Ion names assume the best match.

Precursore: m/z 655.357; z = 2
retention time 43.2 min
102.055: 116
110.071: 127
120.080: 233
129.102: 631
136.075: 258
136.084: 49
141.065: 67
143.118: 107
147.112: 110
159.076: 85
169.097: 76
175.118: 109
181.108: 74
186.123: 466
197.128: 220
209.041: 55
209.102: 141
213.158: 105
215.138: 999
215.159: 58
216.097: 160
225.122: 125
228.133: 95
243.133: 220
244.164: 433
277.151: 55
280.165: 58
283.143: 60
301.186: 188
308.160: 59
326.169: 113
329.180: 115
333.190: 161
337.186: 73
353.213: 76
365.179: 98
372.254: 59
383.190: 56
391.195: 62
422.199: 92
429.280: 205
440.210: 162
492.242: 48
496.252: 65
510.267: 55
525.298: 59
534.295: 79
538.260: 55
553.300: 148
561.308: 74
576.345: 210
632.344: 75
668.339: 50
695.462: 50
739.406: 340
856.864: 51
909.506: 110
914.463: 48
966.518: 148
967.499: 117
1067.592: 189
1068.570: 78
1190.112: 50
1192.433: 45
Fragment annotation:
- a1, 102.055
- Imm-F, 120.080
- y1-H2O, 129.102
- Imm-Y, 136.075
- int(TG-H2O), 141.065
- y1, 147.112
- int(TG), 159.076
- int(GK), 186.123
- a2, 215.138
- int(TGG), 216.097
- b2-H2O, 225.122
- int(GGI), 228.133
- b2, 243.133
- y2, 244.164
- int(IY), 277.151
- b3-H2O, 326.169
- int(LTGG), 329.180
- int(FGK), 333.190
- y3, 372.254
- b4-H2O, 383.190
- int(GGIY), 391.195
- y4, 429.280
- b5-H2O, 440.210
- int(YFGK), 496.252
- y10 2+, 534.295
- b6-H2O, 553.300
- y5, 576.345
- y6, 739.406
- y8, 909.506
- y10, 1067.592
Rank 1: ELTGGIYFGKPK
Reliability: very strong, 99%
Elemental formula: C62H96N14O17 | Monoisotopic mass: 1308.7078 Da | Share of listed intensity explained: 68% | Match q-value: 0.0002 | Protein: 3-isopropylmalate dehydrogenase (leuB, A0A0K2G8M7) | Protein positions: 135-146 | Organism: Nitrospira moscoviensis

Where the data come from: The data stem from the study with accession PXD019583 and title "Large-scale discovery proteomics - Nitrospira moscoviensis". The sample under study is from Nitrospira moscoviensis. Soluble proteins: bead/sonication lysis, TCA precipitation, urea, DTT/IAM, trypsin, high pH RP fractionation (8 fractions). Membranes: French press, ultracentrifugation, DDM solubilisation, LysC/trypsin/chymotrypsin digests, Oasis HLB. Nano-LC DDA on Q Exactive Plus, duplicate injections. The sample: run type: fraction series; strain: M-1; genome: NZ_CP011801.1; material: cells; medium: NOB mineral salts medium with nitrite; setting: membrane bioreactor, steady state; extract: soluble protein fraction, high pH reversed-phase fractionated; fraction: high pH fraction 5. The proteins underwent trypsin digestion.